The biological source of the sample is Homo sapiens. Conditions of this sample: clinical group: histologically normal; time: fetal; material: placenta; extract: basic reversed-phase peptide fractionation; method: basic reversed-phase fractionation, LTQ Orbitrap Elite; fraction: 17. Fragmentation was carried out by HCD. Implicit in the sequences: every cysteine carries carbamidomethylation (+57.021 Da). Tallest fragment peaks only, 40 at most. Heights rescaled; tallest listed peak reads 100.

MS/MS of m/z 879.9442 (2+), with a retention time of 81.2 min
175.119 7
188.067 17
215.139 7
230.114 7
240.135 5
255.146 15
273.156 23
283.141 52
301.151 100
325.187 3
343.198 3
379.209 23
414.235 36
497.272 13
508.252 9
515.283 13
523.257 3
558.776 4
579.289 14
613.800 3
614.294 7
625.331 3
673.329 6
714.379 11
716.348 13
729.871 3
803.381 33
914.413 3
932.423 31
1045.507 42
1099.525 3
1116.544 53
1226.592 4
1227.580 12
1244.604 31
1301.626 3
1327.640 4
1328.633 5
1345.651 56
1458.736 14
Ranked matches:
- [Carbamyl]-GSLLTQALESHAEGFR [99%]
Mods: carbamylation on the N-terminus
Chemical formula: C75H119N23O26
Mass error: +2.4 ppm
Matched intensity: 97%
Protein: Mannosyl-oligosaccharide glucosidase (MOGS, Q13724)
Residues: 354-369
Species: Homo sapiens
Residues whose order the peaks leave open: G1-S2, G14-F15
Labelled peaks:
  175.119 y1+
  188.067 b2+
  215.139 internal-LT
  230.114 internal-TQ
  273.156 a3+
  283.141 b3-H2O+
  301.151 b3+
  325.187 internal-LTQ-H2O
  343.198 internal-LTQ
  379.209 y3+
  414.235 b4+
  497.272 b5-H2O+
  508.252 y4+
  515.283 b5+
  523.257 y9++
  558.776 y10++
  579.289 y5+
  613.800 y11-H2O++
  614.294 y11-NH3++
  625.331 b6-H2O+
  673.329 y12++
  714.379 b7+
  716.348 y6+
  729.871 y13++
  803.381 y7+
  914.413 y8-H2O+
  932.423 y8+
  1045.507 y9+
  1099.525 y10-NH3+
  1116.544 y10+
  1226.592 y11-H2O+
  1227.580 y11-NH3+
  1244.604 y11+
  1327.640 y12-H2O+
  1328.633 y12-NH3+
  1345.651 y12+
  1458.736 y13+